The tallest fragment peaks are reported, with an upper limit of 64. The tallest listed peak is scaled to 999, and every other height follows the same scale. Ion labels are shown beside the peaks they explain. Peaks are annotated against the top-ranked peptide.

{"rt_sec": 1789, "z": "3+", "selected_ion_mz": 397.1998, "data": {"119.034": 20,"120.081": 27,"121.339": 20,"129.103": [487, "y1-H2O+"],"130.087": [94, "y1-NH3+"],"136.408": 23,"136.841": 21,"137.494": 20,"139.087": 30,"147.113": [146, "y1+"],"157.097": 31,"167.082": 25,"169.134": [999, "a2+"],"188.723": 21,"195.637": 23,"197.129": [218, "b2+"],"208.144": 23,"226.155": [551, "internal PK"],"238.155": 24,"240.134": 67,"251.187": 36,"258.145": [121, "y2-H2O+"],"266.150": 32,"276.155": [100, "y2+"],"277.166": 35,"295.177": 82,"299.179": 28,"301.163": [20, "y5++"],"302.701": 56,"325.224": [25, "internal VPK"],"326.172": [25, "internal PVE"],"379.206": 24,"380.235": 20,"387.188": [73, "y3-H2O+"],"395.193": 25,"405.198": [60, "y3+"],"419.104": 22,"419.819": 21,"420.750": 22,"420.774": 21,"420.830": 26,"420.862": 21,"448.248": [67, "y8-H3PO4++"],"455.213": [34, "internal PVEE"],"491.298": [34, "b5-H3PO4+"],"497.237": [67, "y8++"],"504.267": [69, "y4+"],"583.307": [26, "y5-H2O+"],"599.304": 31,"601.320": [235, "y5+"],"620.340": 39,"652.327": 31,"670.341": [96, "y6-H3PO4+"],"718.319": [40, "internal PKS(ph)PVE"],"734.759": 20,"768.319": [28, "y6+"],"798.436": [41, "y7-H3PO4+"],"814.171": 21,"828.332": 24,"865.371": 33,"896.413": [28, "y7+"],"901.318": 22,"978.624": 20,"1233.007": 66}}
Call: PVPKS(ph)PVEEK
Probability correct: 99%
Also possible: -
Explained intensity: 76%
Bonds covered: 8 of 9
Protein match: Neurofilament medium polypeptide (NEFM, P07197)
Observed mass: 1188.578 Da
Peptide ends: one end was not made by the enzyme

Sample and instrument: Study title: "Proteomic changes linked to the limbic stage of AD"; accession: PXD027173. The sample analysed here came from Homo sapiens. Recorded for this sample: material: brain tissue, CA1 field of hippocampus; clinical group: Alzheimer's disease (Braak stage III-IV); extract: Fe(III)-IMAC phosphopeptide enrichment. The peptides result from digestion with trypsin. Spectra were acquired by HCD fragmentation; the instrument was Q Exactive HF.